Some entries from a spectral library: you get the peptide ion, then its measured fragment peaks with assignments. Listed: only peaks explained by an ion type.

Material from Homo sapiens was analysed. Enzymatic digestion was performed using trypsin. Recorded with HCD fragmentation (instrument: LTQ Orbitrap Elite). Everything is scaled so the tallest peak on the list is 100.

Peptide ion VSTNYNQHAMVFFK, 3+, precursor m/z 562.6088
120.0806	20	F immonium
129.1019	6	y1-H2O
130.0859	4	y1-NH3
136.0754	3	Y immonium
147.1123	8	y1
159.1123	8	a2
169.0969	2	b2-H2O
187.1074	100	b2
216.0981	3	int(TN)
250.1191	2	int(NY-CO)
276.1689	1	y2-H2O
278.1127	1	int(NY)
288.1560	4	b3
294.1810	8	y2
439.2096	1	int(HAMV)
441.2493	5	y3
540.3150	2	y4
642.8137	2	y10 2+
671.3615	2	y5
699.8349	2	y11 2+
742.3955	4	y6
785.3612	1	y13-NH3 2+
879.4536	4	y7
990.4888	2	y8-NH3
1121.5553	2	y9
1284.6300	1	y10
Confidence in the match: 99%

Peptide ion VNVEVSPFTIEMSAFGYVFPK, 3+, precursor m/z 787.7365
120.0807	44	F immonium
129.1022	21	y1-H2O
136.0753	29	Y immonium
147.1124	20	y1
186.1234	14	a2
187.1436	11	int(TI-CO)
197.0910	13	b2-NH3
201.1238	7	int(VE-CO)
214.1184	83	b2
215.1407	9	int(TI)
217.1322	8	int(PF-CO)
226.1543	12	y2-H2O
229.1170	14	int(VE)
243.1338	11	int(IE)
244.1652	100	y2
245.1282	10	int(PF)
313.1872	28	b3
320.1604	7	int(GYV)
328.1647	17	int(PFT-H2O)
343.1588	13	int(NVE)
346.1727	12	int(PFT)
368.1600	9	int(FGY)
391.2339	51	y3
414.2353	7	a4
425.1996	9	b4-NH3
433.2100	8	int(SPFT)
442.2336	36	b4
490.3004	9	y4
541.2983	27	b5
588.3000	15	int(PFTIE)
610.3165	13	b6-H2O
611.3080	7	b6-NH3
628.3276	24	b6
653.3617	12	y5
710.3872	45	y6
855.4312	8	b8-NH3
857.4531	52	y7
928.4925	26	y8
955.4913	23	b9-H2O
973.4966	14	b9
1015.5234	45	y9
1146.5637	30	y10
1275.6036	24	y11
Confidence in the match: 99%